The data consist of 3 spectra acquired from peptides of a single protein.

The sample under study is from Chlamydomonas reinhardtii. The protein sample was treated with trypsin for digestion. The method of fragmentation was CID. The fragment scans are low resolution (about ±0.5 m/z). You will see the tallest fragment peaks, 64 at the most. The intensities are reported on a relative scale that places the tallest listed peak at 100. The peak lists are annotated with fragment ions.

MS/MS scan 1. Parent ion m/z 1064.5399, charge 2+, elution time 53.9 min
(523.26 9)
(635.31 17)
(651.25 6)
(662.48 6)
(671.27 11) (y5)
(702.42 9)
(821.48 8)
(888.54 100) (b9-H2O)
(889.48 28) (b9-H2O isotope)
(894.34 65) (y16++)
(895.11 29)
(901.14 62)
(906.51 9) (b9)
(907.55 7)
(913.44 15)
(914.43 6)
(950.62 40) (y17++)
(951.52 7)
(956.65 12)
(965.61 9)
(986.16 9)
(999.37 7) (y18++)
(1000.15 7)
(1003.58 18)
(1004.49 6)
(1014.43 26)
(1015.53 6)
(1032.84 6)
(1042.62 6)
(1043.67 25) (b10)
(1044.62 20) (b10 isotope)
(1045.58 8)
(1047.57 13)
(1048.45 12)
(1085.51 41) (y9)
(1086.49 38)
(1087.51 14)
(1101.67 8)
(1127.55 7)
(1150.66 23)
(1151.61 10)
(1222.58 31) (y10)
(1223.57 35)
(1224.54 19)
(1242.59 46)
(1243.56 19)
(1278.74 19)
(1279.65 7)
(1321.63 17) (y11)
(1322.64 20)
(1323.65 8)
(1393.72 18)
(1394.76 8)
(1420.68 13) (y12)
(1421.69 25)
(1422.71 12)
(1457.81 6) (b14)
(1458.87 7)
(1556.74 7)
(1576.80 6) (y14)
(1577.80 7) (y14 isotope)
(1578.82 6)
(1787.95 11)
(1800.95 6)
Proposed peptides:
- MPLPLGVVVHPMADEFYGR	firm

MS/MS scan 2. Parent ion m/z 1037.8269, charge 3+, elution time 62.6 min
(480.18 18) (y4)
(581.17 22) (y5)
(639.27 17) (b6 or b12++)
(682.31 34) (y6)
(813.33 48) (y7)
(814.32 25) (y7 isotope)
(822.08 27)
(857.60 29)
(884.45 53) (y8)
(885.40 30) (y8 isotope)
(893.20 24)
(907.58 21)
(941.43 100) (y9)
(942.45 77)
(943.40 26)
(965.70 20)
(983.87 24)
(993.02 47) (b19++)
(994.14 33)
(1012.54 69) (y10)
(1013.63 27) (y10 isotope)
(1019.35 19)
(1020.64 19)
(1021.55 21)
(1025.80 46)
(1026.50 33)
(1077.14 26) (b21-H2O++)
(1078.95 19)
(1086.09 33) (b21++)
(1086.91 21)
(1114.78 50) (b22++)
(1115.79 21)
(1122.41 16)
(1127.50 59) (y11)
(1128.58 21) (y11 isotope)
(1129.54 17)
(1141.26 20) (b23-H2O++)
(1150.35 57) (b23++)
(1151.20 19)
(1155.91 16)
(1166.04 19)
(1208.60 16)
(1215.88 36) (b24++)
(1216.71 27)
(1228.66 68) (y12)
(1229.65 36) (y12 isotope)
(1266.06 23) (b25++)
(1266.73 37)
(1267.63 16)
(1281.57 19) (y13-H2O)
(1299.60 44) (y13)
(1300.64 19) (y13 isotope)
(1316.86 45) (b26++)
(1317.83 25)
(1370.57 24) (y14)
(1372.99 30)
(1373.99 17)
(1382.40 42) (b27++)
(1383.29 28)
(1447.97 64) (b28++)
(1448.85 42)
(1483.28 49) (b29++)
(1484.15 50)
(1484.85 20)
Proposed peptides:
- VHTMAVPIVSELADMFAATDAGAMTTMMAK	firm

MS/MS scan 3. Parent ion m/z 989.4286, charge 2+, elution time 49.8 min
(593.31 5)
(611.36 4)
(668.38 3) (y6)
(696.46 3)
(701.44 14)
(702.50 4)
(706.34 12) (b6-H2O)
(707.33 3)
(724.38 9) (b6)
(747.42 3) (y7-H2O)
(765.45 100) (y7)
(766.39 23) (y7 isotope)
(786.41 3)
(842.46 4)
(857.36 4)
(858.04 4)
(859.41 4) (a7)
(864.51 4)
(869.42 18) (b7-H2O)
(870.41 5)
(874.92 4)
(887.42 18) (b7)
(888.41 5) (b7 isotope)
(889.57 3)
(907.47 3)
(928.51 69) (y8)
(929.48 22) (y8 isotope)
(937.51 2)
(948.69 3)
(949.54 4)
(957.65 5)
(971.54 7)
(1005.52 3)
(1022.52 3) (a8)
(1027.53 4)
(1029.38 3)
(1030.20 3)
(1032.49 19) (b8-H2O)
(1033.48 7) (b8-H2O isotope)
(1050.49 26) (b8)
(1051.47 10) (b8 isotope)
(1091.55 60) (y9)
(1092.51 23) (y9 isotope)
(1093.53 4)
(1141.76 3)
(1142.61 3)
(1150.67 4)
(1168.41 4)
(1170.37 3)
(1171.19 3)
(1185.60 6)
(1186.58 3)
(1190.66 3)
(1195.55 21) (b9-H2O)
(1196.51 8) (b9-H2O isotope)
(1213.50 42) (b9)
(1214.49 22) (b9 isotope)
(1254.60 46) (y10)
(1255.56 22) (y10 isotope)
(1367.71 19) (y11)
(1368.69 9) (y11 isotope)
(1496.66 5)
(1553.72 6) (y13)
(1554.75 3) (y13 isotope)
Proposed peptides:
- YTC[Carbamidomethyl]GELYYYPGFM[Oxidation]AAR	firm

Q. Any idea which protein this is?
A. COP-II coat subunit (CHLRE_02g091150v5, A0A2K3E191).

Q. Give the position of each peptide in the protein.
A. MPLPLGVVVHPMADEFYGR (342-360), YTCGELYYYPGFMAAR (655-670), VHTMAVPIVSELADMFAATDAGAMTTMMAK (764-793).

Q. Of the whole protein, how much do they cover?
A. The protein has 1044 residues and they cover 65 of them (6%).